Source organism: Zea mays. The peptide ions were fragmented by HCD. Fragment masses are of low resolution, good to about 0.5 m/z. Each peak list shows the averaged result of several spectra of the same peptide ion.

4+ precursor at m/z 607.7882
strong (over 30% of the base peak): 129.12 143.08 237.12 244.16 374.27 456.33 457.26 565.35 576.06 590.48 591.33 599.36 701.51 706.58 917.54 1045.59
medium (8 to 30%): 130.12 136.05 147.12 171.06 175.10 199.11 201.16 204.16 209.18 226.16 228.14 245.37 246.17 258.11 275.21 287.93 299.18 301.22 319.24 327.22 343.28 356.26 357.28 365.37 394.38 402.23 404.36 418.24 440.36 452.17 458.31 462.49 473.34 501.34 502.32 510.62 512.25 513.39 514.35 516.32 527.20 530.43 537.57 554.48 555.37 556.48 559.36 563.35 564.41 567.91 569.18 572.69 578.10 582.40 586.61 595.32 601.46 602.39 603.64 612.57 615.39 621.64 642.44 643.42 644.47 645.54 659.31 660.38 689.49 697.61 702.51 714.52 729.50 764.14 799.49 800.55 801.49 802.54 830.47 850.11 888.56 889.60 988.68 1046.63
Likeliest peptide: VHHVQEGDDGLESHC[Carbamidomethyl]LVNGTPK (0.99)
Calculated mass: 2427.1237 Da
Annotated peaks:
ion	m/z
y1-H2O	129.12
y1	147.12
a2	209.18
y2-H2O	226.16
b2	237.12
y2	244.16
b5++	301.22
b3	374.27
b7++	394.38
y4	402.23
b4	473.34
y5	516.32
b5	601.46
y6	615.39
y11++	621.64
y13++	706.58
y14++	764.14
y16++	850.11
y8	888.56
y8 iso1	889.60